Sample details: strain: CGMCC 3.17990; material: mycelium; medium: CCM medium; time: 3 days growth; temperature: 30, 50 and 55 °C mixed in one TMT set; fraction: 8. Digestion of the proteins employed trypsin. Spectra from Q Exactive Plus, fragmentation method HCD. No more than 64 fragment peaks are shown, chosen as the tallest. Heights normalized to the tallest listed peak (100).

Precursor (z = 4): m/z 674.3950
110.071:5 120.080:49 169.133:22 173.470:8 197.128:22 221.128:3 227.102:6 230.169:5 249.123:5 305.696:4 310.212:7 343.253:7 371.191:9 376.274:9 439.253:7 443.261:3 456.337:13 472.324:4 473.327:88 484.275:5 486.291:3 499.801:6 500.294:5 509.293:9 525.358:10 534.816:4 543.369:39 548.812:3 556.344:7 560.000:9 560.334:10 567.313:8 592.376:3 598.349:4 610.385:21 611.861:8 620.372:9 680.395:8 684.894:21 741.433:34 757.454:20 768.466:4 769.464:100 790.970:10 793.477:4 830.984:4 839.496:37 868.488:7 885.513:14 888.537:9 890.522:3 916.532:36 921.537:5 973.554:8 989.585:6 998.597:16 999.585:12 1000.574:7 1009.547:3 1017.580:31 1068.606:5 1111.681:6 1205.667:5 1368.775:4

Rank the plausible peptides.
[+229.1629]-LLSPEFTPVIEQLLQFHPK[+229.1629]
Match confidence: 0.99

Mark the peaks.
110.071 imm(H)
120.080 imm(F)
169.133 int. PV-CO
197.128 int. PV
221.128 int. FT-CO
227.102 int. PE
230.169 tag ion
249.123 int. FT
305.696 y3++
310.212 int. PVI
343.253 b1
371.191 int. IEQ
376.274 y1
439.253 int. PVIE
443.261 y5++
456.337 b2
473.327 y2
484.275 int. IEQL
499.801 y6++
525.358 b3-H2O
543.369 b3
556.344 y7++
560.000 y12+++
560.334 y12+++ M+1
567.313 int. PVIEQ
592.376 y3-H2O
610.385 y3
611.861 y8-NH3++
620.372 y8++
680.395 int. PVIEQL
684.894 y9++
741.433 y10++
757.454 y4
769.464 b5
790.970 y11++
830.984 y12-NH3++
839.496 y12++
868.488 y5-NH3
885.513 y5
888.537 a6
916.532 b6
989.585 a7
998.597 y6
1017.580 b7
1111.681 y7
1368.775 y9

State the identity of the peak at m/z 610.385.
The ion y3 gives the peak at m/z 610.385; it corresponds to the last 3 residues (HPK), charge 1+.

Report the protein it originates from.
ATP-dependent RNA helicase DHH1 (CTHT_0018310, G0S2S5, Chaetomium thermophilum), residues 196 to 214.

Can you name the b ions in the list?
b1, b2, b3, b5, b6 and b7.